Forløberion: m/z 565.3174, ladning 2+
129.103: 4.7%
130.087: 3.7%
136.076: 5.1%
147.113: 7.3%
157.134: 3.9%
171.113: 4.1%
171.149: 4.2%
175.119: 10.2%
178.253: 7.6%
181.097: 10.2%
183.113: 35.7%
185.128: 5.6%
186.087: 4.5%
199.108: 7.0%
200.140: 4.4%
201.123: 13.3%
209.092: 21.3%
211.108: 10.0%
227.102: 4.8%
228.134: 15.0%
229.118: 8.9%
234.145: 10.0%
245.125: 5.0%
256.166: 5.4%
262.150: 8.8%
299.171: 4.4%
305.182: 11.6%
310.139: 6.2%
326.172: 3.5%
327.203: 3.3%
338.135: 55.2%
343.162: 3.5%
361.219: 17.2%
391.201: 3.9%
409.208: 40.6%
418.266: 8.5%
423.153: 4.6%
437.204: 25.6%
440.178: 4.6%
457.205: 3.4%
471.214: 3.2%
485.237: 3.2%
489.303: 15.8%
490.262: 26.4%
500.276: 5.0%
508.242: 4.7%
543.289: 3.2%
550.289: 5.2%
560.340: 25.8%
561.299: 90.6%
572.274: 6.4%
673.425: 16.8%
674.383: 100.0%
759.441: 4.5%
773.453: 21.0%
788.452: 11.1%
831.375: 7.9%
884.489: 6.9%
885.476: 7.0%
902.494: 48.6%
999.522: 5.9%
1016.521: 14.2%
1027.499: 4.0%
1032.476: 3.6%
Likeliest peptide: LNNDLAALASK (almost certain)
Mass error: +5.6 ppm | Bond coverage: 9 of 10 | Measured neutral mass: 1128.620 Da
Assigned peaks:
129.103: 4.7% <y1-H2O>
130.087: 3.7% <y1-NH3>
136.076: 5.1% <?>
147.113: 7.3% <y1>
157.134: 3.9% <?>
171.113: 4.1% <?>
171.149: 4.2% <?>
175.119: 10.2% <?>
178.253: 7.6% <?>
181.097: 10.2% <?>
183.113: 35.7% <?>
185.128: 5.6% <?>
186.087: 4.5% <?>
199.108: 7.0% <?>
200.140: 4.4% <a2>
201.123: 13.3% <?>
209.092: 21.3% <?>
211.108: 10.0% <b2-NH3>
227.102: 4.8% <?>
228.134: 15.0% <b2>
229.118: 8.9% <?>
234.145: 10.0% <y2>
245.125: 5.0% <?>
256.166: 5.4% <int LAA>
262.150: 8.8% <?>
299.171: 4.4% <?>
305.182: 11.6% <y3>
310.139: 6.2% <?>
326.172: 3.5% <?>
327.203: 3.3% <int AALA>
338.135: 55.2% <?>
343.162: 3.5% <int NDL>
361.219: 17.2% <?>
391.201: 3.9% <?>
409.208: 40.6% <?>
418.266: 8.5% <y4>
423.153: 4.6% <?>
437.204: 25.6% <?>
440.178: 4.6% <b4-NH3>
457.205: 3.4% <b4>
471.214: 3.2% <?>
485.237: 3.2% <?>
489.303: 15.8% <y5>
490.262: 26.4% <?>
500.276: 5.0% <?>
508.242: 4.7% <?>
543.289: 3.2% <?>
550.289: 5.2% <?>
560.340: 25.8% <y6>
561.299: 90.6% <?>
572.274: 6.4% <?>
673.425: 16.8% <y7>
674.383: 100.0% <?>
759.441: 4.5% <?>
773.453: 21.0% <?>
788.452: 11.1% <y8>
831.375: 7.9% <?>
884.489: 6.9% <y9-H2O>
885.476: 7.0% <y9-NH3>
902.494: 48.6% <y9>
999.522: 5.9% <?>
1016.521: 14.2% <?>
1027.499: 4.0% <?>
1032.476: 3.6% <?>
Probably co-isolated: EPEVLAEVSR (2+, m/z 564.80): y1 (175.119), b2 (227.102), y2 (262.150), y3 (361.219), y4 (490.262), y5 (561.299), y6 (674.383), y7 (773.453)

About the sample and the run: The sample originates from Moorella thermoacetica ATCC 39073. Experimental condition: strain: ATCC 39073. Digestion was done with trypsin. Acquisition: HCD on Orbitrap Fusion Lumos.